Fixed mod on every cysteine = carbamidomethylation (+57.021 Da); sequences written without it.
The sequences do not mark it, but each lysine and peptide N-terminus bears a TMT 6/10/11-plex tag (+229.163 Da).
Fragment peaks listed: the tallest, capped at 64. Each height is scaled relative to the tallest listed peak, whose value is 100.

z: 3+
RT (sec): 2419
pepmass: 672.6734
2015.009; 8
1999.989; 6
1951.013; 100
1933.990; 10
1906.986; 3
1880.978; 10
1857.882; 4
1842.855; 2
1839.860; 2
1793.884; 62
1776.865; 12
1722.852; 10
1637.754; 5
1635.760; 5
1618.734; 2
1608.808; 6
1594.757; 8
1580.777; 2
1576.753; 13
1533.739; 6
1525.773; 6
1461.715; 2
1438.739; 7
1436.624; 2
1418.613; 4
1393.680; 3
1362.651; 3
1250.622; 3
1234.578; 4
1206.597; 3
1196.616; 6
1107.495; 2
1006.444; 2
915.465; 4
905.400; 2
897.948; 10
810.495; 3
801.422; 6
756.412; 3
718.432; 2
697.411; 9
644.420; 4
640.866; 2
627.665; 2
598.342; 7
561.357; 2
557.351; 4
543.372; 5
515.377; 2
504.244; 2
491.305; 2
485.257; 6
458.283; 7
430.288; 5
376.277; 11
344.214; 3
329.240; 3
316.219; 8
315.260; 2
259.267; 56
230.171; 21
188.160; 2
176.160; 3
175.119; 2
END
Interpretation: NM[+15.9949]SIEQQAEQVDK, carrying a sodium ion in place of a proton (+21.982 Da) at an undetermined site
Conf.: 35%
Runners-up: none close
Precursor neutral mass: 2014.998 Da
What each peak is: 376.277 y1+, 491.305 y2+, 718.432 y4+, 1196.616 y8+, 1438.739 y10+, 1525.773 y11+, 344.214 b1+, 1608.808 y12-CH4SO+, 756.412 b5-CH4SO+, 1362.651 b10-CH4SO+, 1461.715 b11-CH4SO+, 1576.753 b12-CH4SO+, 316.219 a1+, 230.171 whole tag

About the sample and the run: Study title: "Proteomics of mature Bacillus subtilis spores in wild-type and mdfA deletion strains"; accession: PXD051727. Origin (species): Bacillus subtilis PY79. Conditions of this sample: strain: PY79; material: mature spores; extract: high pH reversed-phase peptide fraction; fraction: 1. Peptides were produced with trypsin as the protease. MS/MS acquired on Orbitrap Fusion.